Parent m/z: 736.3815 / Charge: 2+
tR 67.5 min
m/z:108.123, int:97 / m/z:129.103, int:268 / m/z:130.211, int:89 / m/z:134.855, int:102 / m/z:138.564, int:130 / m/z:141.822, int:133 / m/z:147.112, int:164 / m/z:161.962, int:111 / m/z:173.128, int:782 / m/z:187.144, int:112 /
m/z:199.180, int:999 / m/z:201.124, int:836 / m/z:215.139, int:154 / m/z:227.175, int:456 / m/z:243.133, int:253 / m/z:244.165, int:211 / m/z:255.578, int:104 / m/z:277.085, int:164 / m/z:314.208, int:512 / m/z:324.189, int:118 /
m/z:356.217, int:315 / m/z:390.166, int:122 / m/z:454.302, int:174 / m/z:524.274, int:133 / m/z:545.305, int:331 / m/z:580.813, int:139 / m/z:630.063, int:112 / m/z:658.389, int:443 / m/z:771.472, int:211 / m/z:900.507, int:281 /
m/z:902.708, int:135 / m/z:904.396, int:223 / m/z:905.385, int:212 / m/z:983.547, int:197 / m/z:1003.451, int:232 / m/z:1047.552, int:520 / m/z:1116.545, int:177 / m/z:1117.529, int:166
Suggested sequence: LLELVEDC(mmts)GPLPK
Confidence in the match: 99%
Next best: n/a
Elemental formula: C65H110N14O20S2
Precursor mass error: +1.5 ppm
Matched intensity: 32%
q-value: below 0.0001
Protein: Uncharacterized protein LOC103507240 (LOC103507240, A0A1S3CXQ3)
Residues: 80-92
Organism: Diaphorina citri
Observed mass: 1470.748 Da
Order not shown by the fragments: E6-G9, P10-L11
Explained peaks: 147.112 is y1, 244.165 is y2, 454.302 is y4, 904.396 is y8, 1003.451 is y9, 1116.545 is y10, 227.175 is b2, 356.217 is b3, 129.103 is y1-H2O, 199.180 is a2

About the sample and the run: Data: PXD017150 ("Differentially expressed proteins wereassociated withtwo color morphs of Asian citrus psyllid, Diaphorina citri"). The sample material stems from Diaphorina citri. The peptides result from digestion with trypsin. Instrument used: Q Exactive.